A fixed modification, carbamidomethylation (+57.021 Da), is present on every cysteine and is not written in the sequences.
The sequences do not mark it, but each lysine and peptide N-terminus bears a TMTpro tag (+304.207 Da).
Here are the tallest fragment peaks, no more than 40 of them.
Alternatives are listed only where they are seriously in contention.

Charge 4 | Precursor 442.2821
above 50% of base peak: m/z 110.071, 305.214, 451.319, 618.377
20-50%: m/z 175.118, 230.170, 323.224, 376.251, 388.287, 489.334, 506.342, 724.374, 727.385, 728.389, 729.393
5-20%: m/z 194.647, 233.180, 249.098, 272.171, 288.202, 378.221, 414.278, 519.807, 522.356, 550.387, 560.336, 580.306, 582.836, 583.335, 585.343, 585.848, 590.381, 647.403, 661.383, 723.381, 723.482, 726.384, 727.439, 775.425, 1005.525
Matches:
  ALEHQKK (98%)
Mods: only the fixed ones
Molecular formula: C61[13C]21H139N15[15N]6O20
Precursor mass error: -2.2 ppm
Intensity explained: 44%
Protein match: Programmed cell death protein 10 (PDCD10, Q9BUL8)
Species: Homo sapiens
Order not shown by the fragments: Q5-K6
Ions assigned: 451.32: y1, 506.34: y3^2+, 376.25: b1, 489.33: b2, 618.38: b3, 378.22: b4^2+, 590.38: a3, 110.07: H immonium, 305.21: tag ion

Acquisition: Organism of origin: Homo sapiens. Enzyme used for proteolysis: trypsin. Mass spectrometer: Orbitrap Exploris 480. Fragmentation method: HCD.